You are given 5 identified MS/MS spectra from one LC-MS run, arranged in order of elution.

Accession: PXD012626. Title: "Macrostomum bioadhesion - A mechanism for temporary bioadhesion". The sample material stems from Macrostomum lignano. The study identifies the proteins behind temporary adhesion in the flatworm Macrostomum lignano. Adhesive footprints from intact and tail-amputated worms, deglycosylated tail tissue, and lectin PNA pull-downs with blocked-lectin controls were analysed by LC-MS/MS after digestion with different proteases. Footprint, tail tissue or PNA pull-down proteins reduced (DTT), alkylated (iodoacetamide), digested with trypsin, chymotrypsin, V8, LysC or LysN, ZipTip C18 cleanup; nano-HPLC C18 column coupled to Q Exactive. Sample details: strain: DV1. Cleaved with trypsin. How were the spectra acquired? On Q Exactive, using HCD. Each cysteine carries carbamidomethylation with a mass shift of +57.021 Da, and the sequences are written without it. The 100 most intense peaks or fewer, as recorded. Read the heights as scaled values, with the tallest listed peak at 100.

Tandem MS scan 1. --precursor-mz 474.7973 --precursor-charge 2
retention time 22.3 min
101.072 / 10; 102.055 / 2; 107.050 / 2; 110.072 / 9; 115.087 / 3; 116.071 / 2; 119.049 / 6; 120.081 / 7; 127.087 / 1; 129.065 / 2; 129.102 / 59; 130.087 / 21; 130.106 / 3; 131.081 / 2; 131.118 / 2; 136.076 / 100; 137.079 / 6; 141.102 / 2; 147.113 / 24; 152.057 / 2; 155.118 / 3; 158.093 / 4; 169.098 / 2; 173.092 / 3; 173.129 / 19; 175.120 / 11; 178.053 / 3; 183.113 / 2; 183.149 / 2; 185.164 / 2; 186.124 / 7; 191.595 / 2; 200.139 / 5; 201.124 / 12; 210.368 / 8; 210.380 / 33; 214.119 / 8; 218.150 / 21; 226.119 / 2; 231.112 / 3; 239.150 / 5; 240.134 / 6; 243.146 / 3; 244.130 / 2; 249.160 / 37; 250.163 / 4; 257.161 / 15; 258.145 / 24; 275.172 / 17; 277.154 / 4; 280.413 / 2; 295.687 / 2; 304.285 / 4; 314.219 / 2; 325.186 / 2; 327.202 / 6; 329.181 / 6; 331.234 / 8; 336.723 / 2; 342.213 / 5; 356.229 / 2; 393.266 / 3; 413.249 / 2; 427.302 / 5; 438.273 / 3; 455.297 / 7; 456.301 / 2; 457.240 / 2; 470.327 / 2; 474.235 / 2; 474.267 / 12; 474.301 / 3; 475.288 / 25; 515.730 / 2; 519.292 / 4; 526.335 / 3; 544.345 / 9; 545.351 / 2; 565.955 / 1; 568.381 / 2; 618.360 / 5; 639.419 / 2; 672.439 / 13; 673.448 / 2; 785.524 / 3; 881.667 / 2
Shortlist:
1) YLKNVIAK [0.99]
Molecular formula: C45H77N11O11
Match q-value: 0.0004
Residues the ladder does not order: none
Assigned peaks:
- 147.113: y_1
- 218.150: y_2
- 331.234: y_3
- 544.345: y_5
- 672.439: y_6
- 336.723: y_6++
- 785.524: y_7
- 393.266: y_7++
- 277.154: b_2
- 519.292: b_4
- 618.360: b_5
- 129.102: y_1-H2O
- 130.087: y_1-NH3
- 200.139: y_2-H2O
- 201.124: y_2-NH3
- 249.160: a_2
- 186.124: internal NV-CO
- 214.119: internal NV
- 243.146: internal KN
- 327.202: internal NVI
- 342.213: internal KNV
- 356.229: internal LKN
- 455.297: internal LKNV
- 136.076: Y immonium
- 130.106: y_1-H2O isotope
- 137.079: Y immonium isotope
- 250.163: a_2 isotope
- 456.301: internal LKNV isotope
- 545.351: y_5 isotope
- 673.448: y_6 isotope

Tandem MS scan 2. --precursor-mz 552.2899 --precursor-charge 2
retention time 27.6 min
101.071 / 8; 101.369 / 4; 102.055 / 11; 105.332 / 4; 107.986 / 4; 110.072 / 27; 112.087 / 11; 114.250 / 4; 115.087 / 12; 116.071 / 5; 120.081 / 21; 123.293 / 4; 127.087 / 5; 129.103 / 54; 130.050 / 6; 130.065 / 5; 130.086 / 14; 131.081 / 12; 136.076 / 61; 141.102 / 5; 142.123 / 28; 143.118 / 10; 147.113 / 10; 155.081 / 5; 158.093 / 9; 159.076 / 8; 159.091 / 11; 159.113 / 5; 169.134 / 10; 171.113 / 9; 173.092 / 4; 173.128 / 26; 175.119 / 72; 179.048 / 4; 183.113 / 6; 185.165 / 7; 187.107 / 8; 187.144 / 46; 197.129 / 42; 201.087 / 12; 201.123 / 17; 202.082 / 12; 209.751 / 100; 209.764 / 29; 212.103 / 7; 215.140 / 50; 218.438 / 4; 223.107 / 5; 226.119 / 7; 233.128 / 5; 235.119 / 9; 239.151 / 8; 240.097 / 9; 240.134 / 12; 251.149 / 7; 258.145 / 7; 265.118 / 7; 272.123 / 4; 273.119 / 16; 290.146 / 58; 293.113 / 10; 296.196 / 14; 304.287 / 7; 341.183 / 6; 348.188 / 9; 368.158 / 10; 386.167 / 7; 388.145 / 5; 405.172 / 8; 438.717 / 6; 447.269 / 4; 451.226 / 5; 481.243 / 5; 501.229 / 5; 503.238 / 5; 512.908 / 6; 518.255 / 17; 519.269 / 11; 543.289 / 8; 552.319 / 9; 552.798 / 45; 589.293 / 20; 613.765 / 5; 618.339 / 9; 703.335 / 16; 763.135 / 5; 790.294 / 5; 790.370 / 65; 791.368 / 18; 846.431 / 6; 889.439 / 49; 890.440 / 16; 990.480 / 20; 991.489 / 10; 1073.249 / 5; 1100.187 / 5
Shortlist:
1) ITVSNAIDDR [0.99]
Molecular formula: C45H78N14O18
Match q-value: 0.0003
Residues the ladder does not order: none
Assigned peaks:
- 175.119: y_1
- 290.146: y_2
- 405.172: y_3
- 518.255: y_4
- 589.293: y_5
- 703.335: y_6
- 790.370: y_7
- 889.439: y_8
- 990.480: y_9
- 215.140: b_2
- 158.093: y_1-NH3
- 273.119: y_2-NH3
- 388.145: y_3-NH3
- 501.229: y_4-NH3
- 197.129: b_2-H2O
- 296.196: b_3-H2O
- 187.144: a_2
- 543.289: p-H2O++
- 112.087: R-NH3 immonium
- 791.368: y_7 isotope
- 890.440: y_8 isotope
- 991.489: y_9 isotope

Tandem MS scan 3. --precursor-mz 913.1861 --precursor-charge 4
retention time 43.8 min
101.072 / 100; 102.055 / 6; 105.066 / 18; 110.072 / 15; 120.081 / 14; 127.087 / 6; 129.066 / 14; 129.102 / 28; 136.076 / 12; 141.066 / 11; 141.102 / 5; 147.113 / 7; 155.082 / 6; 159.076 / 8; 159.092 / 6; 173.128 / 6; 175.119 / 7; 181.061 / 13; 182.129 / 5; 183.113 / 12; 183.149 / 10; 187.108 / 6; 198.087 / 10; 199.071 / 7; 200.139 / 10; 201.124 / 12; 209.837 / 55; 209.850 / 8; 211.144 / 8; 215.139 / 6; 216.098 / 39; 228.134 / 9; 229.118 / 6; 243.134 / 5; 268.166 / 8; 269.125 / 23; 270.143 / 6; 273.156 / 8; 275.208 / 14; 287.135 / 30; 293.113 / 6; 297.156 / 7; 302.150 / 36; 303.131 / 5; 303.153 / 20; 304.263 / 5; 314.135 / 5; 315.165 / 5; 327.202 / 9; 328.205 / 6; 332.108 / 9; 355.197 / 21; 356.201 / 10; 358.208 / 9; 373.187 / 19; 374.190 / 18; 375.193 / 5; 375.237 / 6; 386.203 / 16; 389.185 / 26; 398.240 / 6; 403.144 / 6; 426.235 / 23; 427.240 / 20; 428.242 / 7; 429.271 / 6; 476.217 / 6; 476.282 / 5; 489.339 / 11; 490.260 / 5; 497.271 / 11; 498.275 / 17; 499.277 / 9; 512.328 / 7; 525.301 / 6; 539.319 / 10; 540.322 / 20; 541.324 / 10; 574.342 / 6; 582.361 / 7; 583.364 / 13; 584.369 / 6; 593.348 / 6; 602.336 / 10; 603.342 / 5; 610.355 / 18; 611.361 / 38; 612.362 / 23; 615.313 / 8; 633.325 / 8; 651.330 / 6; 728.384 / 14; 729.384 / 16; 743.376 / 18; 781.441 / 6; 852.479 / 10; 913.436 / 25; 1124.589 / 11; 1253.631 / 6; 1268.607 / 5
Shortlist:
1) ASQVSQSEDAICELSHPSEIEVEGSQAYETIKK [0.90]
Molecular formula: C153H245N41O60S
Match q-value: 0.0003
Residues the ladder does not order: A1-S2, S5-V22, G24-Q26, Y28-E29, T30-I31
Assigned peaks:
- 147.113: y_1
- 275.208: y_2
- 489.339: y_4
- 781.441: y_6
- 852.479: y_7
- 1124.589: y_10
- 1253.631: y_11
- 159.076: b_2
- 287.135: b_3
- 386.203: b_4
- 129.102: y_1-H2O
- 141.066: b_2-H2O
- 269.125: b_3-H2O
- 358.208: a_4
- 101.072: Q immonium
- 102.055: E immonium
- 110.072: H immonium
- 136.076: Y immonium

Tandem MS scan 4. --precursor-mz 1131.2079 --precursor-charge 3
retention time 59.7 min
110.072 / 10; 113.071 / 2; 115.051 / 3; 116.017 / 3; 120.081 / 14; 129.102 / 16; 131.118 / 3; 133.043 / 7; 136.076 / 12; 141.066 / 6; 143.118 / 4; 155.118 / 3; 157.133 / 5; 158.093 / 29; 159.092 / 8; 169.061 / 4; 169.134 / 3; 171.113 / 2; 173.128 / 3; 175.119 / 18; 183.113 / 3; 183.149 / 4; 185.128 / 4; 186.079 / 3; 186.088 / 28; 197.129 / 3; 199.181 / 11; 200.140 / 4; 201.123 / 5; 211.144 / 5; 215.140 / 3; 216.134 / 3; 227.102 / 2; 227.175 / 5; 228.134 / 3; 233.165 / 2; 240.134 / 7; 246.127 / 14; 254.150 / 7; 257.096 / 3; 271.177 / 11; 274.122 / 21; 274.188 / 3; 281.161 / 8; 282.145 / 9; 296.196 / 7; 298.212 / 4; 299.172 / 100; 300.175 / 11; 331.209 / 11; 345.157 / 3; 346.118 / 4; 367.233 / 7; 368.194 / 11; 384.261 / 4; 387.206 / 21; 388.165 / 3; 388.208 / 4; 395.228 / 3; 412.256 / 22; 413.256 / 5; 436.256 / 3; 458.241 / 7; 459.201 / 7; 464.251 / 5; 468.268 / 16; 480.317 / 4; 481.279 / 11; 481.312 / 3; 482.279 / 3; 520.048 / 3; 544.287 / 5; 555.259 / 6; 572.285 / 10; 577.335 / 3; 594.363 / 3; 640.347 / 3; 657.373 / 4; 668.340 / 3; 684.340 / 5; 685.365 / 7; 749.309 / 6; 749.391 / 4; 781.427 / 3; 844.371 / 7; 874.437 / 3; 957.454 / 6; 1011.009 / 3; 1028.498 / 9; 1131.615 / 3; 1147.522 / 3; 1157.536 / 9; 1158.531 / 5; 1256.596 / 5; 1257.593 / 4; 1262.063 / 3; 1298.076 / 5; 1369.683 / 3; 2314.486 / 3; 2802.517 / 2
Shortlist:
1) NALLCILANDCDEAAYSKLVEALCSEHGVR [0.99]
Molecular formula: C142H231N41O49S3
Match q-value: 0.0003
Residues the ladder does not order: N1-A2, L7-A8, N9-D10, C11-A15, Y16-S17, S25-E26
Assigned peaks:
- 175.119: y_1
- 274.188: y_2
- 331.209: y_3
- 468.268: y_4
- 684.340: y_6
- 844.371: y_7
- 957.454: y_8
- 1028.498: y_9
- 1157.536: y_10
- 1256.596: y_11
- 1369.683: y_12
- 749.391: y_13++
- 874.437: y_15++
- 1147.522: y_20++
- 1262.063: y_22++
- 186.088: b_2
- 299.172: b_3
- 412.256: b_4
- 572.285: b_5
- 685.365: b_6
- 169.061: b_2-NH3
- 281.161: b_3-H2O
- 282.145: b_3-NH3
- 395.228: b_4-NH3
- 555.259: b_5-NH3
- 668.340: b_6-NH3
- 781.427: b_7-NH3
- 158.093: a_2
- 271.177: a_3
- 384.261: a_4
- 544.287: a_5
- 657.373: a_6
- 157.133: internal AL-CO
- 185.128: internal AL
- 199.181: internal LL-CO
- 216.134: internal SK
- 227.175: internal LL
- 246.127: internal LC-CO
- 274.122: internal LC
- 298.212: internal ALL
- 345.157: internal ALC
- 387.206: internal LLC
- 458.241: internal ALLC
- 110.072: H immonium
- 133.043: C(cam) immonium
- 136.076: Y immonium
- 300.175: b_3 isotope
- 388.208: internal LLC isotope
- 413.256: b_4 isotope
- 1158.531: y_10 isotope
- 1257.593: y_11 isotope

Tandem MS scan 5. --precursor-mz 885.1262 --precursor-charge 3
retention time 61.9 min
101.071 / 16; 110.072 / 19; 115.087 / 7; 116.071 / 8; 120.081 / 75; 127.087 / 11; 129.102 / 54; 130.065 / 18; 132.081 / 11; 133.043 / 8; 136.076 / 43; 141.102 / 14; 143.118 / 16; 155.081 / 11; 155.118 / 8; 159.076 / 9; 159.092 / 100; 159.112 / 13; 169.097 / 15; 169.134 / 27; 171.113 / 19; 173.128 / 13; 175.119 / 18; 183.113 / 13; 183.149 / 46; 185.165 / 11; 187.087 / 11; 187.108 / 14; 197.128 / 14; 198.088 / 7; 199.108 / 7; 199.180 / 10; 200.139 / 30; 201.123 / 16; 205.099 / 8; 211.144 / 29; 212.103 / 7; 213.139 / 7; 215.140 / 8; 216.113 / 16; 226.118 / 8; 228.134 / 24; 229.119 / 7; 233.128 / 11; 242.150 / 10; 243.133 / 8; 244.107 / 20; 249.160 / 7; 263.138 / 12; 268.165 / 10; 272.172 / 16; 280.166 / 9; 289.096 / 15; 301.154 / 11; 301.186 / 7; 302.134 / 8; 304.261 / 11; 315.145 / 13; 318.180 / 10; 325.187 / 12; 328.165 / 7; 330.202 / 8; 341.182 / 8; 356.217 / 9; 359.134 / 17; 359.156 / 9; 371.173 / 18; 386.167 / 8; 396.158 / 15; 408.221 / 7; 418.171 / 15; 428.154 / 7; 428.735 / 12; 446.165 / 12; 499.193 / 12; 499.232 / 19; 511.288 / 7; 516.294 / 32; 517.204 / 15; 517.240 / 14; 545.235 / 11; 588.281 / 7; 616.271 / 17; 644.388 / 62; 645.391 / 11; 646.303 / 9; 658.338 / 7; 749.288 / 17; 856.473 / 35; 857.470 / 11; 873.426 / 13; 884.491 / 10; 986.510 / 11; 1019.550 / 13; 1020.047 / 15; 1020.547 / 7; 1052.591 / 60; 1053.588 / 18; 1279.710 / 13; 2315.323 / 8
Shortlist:
1) VSDGWAPLCQFLNLPVPDKPFPR [0.99]
Molecular formula: C124H185N31O32S
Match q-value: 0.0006
Residues the ladder does not order: V1-S2, P7-L12, N13-L14, P15-V16, P17-D18, P20-F21
Assigned peaks:
- 175.119: y_1
- 272.172: y_2
- 516.294: y_4
- 644.388: y_5
- 856.473: y_7
- 428.735: y_7++
- 1052.591: y_9
- 1279.710: y_11
- 1019.550: y_17++
- 187.108: b_2
- 302.134: b_3
- 359.156: b_4
- 545.235: b_5
- 616.271: b_6
- 169.097: b_2-H2O
- 159.112: a_2
- 517.240: a_5
- 588.281: a_6
- 315.145: internal GWA
- 325.187: internal NLP
- 341.182: internal PDK
- 359.134: internal DGW
- 371.173: internal PLC
- 446.165: internal SDGW
- 499.232: internal PLCQ
- 646.303: internal PLCQF
- 101.071: Q immonium
- 120.081: F immonium
- 133.043: C(cam) immonium
- 159.092: W immonium
- 645.391: y_5 isotope
- 857.470: y_7 isotope
- 1020.047: y_17++ isotope
- 1020.547: y_17++ 2nd isotope
- 1053.588: y_9 isotope